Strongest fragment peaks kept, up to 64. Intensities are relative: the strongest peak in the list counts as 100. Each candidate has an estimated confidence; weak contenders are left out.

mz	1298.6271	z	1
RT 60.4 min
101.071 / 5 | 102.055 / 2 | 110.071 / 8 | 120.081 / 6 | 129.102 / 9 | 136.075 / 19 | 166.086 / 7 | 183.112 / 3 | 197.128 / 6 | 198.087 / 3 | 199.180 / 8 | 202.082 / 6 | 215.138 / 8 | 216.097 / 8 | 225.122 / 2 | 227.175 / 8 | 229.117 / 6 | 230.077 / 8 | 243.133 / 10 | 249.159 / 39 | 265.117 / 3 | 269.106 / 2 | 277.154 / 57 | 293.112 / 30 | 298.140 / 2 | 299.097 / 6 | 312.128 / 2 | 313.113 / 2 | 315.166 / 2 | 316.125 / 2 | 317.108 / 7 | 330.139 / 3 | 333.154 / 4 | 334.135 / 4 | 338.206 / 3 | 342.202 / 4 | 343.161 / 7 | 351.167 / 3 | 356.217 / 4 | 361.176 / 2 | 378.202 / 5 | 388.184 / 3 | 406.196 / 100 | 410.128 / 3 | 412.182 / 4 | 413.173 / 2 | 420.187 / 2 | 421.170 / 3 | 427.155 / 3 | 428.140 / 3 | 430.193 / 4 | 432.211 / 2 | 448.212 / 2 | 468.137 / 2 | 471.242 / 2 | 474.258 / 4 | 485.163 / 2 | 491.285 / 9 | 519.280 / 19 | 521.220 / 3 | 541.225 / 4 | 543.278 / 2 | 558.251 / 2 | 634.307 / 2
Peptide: IYEIIDNSQGF (very high)
PTMs: none
Molecular formula: C59H87N13O20
Precursor mass error: +0.6 ppm
Share of listed intensity explained: 83%
Bonds covered: 5 of 10
Measured neutral mass: 1297.620 Da
Assigned peaks:
166.086 y1+ +F
351.167 y3+ +QG
277.154 b2+ +IY
406.196 b3+ +E
519.280 b4+ +I
333.154 y3-H2O+
420.187 y4-H2O+
249.159 a2+
378.202 a3+
491.285 a4+
198.087 internal-SQ-H2O
199.180 internal-II-CO
202.082 internal-NS
215.138 internal-EI-CO
216.097 internal-SQ
225.122 internal-EI-H2O
227.175 internal-II
229.117 internal-ID
230.077 internal-DN
243.133 internal-EI
265.117 internal-YE-CO
293.112 internal-YE
299.097 internal-DNS-H2O
312.128 internal-NSQ-H2O
317.108 internal-DNS
330.139 internal-NSQ
338.206 internal-EII-H2O
342.202 internal-IID
343.161 internal-IDN
356.217 internal-EII
430.193 internal-IDNS
471.242 internal-EIID
101.071 imm(Q)
102.055 imm(E)
120.081 imm(F)
136.075 imm(Y)

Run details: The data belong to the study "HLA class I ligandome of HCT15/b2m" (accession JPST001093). The origin of the sample is Homo sapiens. Take into account that no protease digestion was applied to these peptides. Which instrument? Q Exactive.